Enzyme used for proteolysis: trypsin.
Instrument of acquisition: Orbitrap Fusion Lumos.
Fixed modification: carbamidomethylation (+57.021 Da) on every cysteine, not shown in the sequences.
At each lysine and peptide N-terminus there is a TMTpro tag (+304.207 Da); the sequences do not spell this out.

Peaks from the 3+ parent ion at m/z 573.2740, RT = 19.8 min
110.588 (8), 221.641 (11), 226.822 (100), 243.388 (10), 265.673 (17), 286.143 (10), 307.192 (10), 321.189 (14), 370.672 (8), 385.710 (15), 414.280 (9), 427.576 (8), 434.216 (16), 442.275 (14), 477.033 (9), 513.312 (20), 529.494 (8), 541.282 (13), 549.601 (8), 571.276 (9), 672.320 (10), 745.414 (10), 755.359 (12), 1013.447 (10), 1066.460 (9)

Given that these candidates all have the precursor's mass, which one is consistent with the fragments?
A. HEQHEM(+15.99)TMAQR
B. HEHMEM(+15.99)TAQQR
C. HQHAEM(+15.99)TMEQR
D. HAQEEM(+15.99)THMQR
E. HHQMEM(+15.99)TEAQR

HAQEEM(+15.99)THMQR, option D.

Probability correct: 0.99
Peak annotations: 434.22 -> y3, 571.28 -> y4, 286.14 -> y4^2, 672.32 -> y5, 442.28 -> b1, 221.64 -> b1^2, 513.31 -> b2, 321.19 -> b3^2, 385.71 -> b4^2, 755.36 -> y6-CH4SO, 1013.45 -> y8-CH4SO, 414.28 -> a1